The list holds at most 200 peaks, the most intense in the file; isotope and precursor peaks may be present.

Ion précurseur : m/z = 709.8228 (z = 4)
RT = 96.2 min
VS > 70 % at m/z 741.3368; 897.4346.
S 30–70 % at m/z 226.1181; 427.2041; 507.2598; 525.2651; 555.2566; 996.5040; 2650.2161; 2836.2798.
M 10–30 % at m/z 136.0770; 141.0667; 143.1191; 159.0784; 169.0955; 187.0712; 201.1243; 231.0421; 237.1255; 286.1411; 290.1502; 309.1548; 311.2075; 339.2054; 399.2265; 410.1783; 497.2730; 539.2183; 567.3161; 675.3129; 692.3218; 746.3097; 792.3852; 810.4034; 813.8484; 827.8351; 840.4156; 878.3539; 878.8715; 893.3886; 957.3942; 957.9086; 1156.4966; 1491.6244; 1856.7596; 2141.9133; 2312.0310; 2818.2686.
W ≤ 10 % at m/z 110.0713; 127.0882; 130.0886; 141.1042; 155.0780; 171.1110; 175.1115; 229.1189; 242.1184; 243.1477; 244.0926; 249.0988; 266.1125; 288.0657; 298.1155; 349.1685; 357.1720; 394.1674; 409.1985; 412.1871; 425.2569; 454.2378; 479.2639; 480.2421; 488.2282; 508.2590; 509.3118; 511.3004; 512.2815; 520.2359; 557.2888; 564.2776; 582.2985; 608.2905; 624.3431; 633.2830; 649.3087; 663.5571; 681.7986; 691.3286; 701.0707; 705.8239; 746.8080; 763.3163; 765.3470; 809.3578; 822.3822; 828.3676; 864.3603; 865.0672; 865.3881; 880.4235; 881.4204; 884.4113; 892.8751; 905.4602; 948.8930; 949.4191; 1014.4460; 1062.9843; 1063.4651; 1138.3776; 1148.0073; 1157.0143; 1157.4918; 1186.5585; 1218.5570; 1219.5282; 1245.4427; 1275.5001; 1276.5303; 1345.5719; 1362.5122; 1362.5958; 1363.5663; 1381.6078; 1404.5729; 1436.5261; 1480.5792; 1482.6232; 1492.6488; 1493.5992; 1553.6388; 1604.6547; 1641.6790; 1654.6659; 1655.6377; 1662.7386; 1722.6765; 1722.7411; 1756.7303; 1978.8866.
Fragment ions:
290.1502  y2
427.2041  y3
555.2566  y4
741.3368  y5
840.4156  y6
897.4346  y7
996.5040  y8
1404.5729  y9
1491.6244  y10
746.3097  y10 2+
1654.6659  y11
827.8351  y11 2+
878.3539  y12 2+
1856.7596  y13
957.3942  y14 2+
2141.9133  y16
2312.0310  y18
1156.4966  y18 2+
865.0672  y21 3+
2650.2161  y22
187.0712  b2
244.0926  b3
412.1871  b5
525.2651  b6
582.2985  b7
810.4034  b9
409.1985  y3-H2O
410.1783  y3-NH3
880.4235  y7-NH3
948.8930  y14-NH3 2+
1148.0073  y18-NH3 2+
1381.6078  y23-NH3 2+
394.1674  b5-H2O
507.2598  b6-H2O
564.2776  b7-H2O
792.3852  b9-H2O
905.4602  b10-H2O
1978.8866  b18-H2O
159.0784  a2
497.2730  a6
2836.2798  p
143.1191  internal-IG-CO
169.0955  internal-PA
171.1110  internal-IG
201.1243  internal-ID-CO
226.1181  internal-GPA
229.1189  internal-ID
286.1411  internal-GID
339.2054  internal-GPAI
399.2265  internal-IGID
567.3161  internal-PAIGID
110.0713  imm(H)
136.0770  imm(Y)
508.2590  b6-H2O iso1
746.8080  y10 2+ iso1
881.4204  y7-NH3 iso1
Best match: GEGPAIGIDLGTTYSC[Glutathione]VGVWQHDR
Certainty: 0.90
Other candidates: none
Mods: glutathionylation on C16; Monoisotopic mass: 2835.2592 Da; Precursor mass error: +1.0 ppm; Measured neutral mass: 2835.262 Da

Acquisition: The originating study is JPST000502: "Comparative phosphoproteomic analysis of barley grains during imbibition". The sample: organism: Hordeum vulgare; strain: Golden Promise; material: embryo; extract: phosphopeptide enrichment (HAMMOC, titania). The peptides result from digestion with trypsin. Spectra from TripleTOF 5600.